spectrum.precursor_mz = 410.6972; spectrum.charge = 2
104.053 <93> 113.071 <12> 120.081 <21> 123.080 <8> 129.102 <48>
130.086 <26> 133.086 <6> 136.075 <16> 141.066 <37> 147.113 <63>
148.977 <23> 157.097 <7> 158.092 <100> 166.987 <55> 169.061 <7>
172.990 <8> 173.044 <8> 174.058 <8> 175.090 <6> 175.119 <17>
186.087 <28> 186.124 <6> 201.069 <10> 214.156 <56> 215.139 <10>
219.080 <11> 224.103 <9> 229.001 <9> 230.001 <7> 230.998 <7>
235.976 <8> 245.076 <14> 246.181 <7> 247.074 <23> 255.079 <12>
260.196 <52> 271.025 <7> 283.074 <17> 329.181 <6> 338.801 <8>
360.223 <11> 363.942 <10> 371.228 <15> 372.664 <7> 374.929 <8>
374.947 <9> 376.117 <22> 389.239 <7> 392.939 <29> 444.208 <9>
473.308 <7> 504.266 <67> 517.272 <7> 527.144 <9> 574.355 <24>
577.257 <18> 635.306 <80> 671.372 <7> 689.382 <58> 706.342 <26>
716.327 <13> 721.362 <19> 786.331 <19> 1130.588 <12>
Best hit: NAMDELK (99%)
Formula: C33H57N9O13S | Bond coverage: 6 of 6 | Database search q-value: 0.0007 | Protein match: Allophycocyanin subunit beta-18 (apcF, P74551) | Order not shown by the fragments: none
Interpreted peaks: Imm-M = 104.053, y1-18 = 129.102, y1-17 = 130.086, y1 = 147.113, a2 = 158.092, b2-17 = 169.061, b2 = 186.087, internal MD-28 = 219.080, internal DE = 245.076, internal MD = 247.074, y2 = 260.196, y3-18 = 371.228, internal MDE = 376.117, y3 = 389.239, y4 = 504.266, y5 = 635.306, y6 = 706.342

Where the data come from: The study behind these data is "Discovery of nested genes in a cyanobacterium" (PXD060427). Sample: Synechocystis sp. PCC 6803. The study combined ribosome profiling and deep proteomics to identify nested genes in the cyanobacterium Synechocystis sp. PCC 6803. FLAG-tagged proteins, including nested-gene products and their host-gene products, with sfGFP-FLAG as control, were expressed from a rhamnose-inducible plasmid and subjected to anti-FLAG co-immunoprecipitation in triplicate. Sample conditions: strain: PCC 6803 wild type; material: cells; genotype: wild type carrying rhamnose-inducible FLAG-tagged protein plasmid; medium: CD medium, high-density cultivation; time: 24 h after rhamnose induction; extract: anti-FLAG co-immunoprecipitation eluate. Enzyme: trypsin. MS used: Q Exactive HF. Fragment peaks have been charge-reduced to 1+ wherever their charge could be determined.